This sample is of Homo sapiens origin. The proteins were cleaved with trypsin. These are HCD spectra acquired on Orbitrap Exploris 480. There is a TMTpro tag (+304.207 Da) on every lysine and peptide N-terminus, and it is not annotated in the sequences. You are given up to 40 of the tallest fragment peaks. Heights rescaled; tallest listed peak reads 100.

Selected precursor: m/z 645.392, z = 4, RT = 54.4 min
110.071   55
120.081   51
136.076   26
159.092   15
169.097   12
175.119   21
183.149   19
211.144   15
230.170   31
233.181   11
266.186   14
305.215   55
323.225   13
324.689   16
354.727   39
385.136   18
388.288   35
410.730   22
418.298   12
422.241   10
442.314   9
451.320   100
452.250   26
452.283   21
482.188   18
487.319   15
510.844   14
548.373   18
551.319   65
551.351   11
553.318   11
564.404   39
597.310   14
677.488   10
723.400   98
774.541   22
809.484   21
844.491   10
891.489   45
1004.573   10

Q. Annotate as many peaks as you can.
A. 451.320 = y1 | 723.400 = b4 | 110.071 = immonium H | 305.215 = tag ion | 120.081 = immonium F | 891.489 = b6 | 452.283 = b1 | 510.844 = y3²⁺ | 551.351 = b2 | 1004.573 = b7 | 442.314 = y2²⁺

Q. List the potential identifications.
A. FVGDPALVLNDIHKK
Estimated confidence: 99%

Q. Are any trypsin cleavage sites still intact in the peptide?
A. Uncut after K14; total 1.

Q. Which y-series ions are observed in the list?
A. y1, y2 and y3.